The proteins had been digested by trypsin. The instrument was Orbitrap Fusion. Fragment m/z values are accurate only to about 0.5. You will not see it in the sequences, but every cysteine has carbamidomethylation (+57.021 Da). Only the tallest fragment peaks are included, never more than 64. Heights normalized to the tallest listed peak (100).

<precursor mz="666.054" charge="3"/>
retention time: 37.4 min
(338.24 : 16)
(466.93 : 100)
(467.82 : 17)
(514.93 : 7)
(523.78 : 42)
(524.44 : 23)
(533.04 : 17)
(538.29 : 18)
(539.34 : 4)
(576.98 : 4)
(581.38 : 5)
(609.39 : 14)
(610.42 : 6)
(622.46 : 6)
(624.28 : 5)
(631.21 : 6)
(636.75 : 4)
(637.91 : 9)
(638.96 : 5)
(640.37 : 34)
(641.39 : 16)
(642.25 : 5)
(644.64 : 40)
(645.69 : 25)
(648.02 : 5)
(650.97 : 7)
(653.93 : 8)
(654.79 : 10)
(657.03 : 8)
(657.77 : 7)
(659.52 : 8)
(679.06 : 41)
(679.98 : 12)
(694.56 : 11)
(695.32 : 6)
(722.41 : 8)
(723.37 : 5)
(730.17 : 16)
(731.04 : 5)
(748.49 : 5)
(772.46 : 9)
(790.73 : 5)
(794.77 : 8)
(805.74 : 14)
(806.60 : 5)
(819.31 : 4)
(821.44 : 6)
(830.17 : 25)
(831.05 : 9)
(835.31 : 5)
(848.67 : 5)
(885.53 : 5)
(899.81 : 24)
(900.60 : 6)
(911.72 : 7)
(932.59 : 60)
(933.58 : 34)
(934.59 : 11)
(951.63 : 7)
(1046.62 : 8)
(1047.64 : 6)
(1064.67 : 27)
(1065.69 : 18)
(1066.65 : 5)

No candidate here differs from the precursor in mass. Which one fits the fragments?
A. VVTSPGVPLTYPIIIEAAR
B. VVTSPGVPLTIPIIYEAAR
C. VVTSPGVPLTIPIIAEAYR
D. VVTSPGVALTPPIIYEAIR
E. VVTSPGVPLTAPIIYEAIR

Option C.

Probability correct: 99%
What each peak is: 338.24 y2 +YR, 538.29 y4 +EA, 609.39 y5 +A, 722.41 y6 +I, 932.59 y8 +PI, 466.93 y8²⁺, 679.06 y12²⁺, 805.74 y15²⁺ +PGV, 899.81 y17²⁺ +TS, 640.37 b7, 951.63 b10 +PLT, 1064.67 b11 +I, 533.04 b11²⁺, 581.38 b12²⁺ +P, 637.91 b13²⁺ +I, 694.56 b14²⁺ +I, 730.17 b15²⁺ +A, 794.77 b16²⁺ +E, 830.17 b17²⁺ +A, 911.72 b18²⁺ +Y, 1046.62 b11-H2O, 523.78 y9²⁺ or b11-H2O²⁺, 539.34 y4 13C, 610.42 y5 13C, 641.39 b7 13C, 723.37 y6 13C, 933.58 y8 13C, 1047.64 b11-H2O 13C, 1065.69 b11 13C